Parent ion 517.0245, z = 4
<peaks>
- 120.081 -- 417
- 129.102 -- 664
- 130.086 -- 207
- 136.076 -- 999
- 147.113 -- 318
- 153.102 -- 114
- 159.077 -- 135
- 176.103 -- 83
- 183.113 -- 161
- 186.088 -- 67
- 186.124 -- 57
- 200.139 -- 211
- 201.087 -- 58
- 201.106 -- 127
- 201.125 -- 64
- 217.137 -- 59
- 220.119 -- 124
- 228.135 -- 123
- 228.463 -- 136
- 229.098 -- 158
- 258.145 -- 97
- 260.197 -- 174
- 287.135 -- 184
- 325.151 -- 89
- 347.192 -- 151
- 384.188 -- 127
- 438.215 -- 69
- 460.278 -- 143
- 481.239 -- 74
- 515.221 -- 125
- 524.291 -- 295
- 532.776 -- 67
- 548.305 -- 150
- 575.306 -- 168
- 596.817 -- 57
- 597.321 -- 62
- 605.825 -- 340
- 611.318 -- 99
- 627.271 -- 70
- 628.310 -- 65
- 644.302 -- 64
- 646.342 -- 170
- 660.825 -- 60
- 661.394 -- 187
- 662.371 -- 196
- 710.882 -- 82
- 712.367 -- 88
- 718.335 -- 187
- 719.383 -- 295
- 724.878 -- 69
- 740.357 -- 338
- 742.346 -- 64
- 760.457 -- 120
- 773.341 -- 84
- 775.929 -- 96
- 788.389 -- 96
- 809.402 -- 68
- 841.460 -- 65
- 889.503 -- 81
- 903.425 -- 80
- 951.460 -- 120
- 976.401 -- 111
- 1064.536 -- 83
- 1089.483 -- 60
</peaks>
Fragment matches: y1 +K 147.113; y2 +L 260.197; y9++ 524.291; y10++ +Y 605.825; y11++ +L 662.371; y12++ +N 719.383; y13++ +I 775.929; y14++ +M 841.460; b2 +TG 159.077; b3 +Q 287.135; b4 +P 384.188; b5 +M 515.221; b6 +I 628.310; b7 +N 742.346; y1-H2O 129.102; y1-NH3 130.086; y10-H2O++ 596.817; y12-NH3++ 710.882; b17-NH3++ 951.460; internal GQ 186.088; internal GK 186.124; internal IN-CO 200.139; internal PM-CO 201.106; internal IN 228.135; internal PM 229.098; imm Y 136.076; y10-H2O++ 13C 597.321
Top hit: TGQPMINLYTDRETGKLK, probability 0.99
PTMs: none | Molecular formula: C89H149N25O29S | Calculated mass: 2064.0674 Da | Precursor error: +0.7 ppm | Share of listed intensity explained: 56% | Backbone bonds with an ion: 10 of 17 | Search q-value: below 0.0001 | Organism: Homo sapiens

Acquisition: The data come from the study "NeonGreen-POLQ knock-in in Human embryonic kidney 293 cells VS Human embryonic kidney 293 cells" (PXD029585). The sample was sourced from Homo sapiens. Proteins were cut into peptides with trypsin. Which instrument and fragmentation? Orbitrap Exploris 480 and HCD.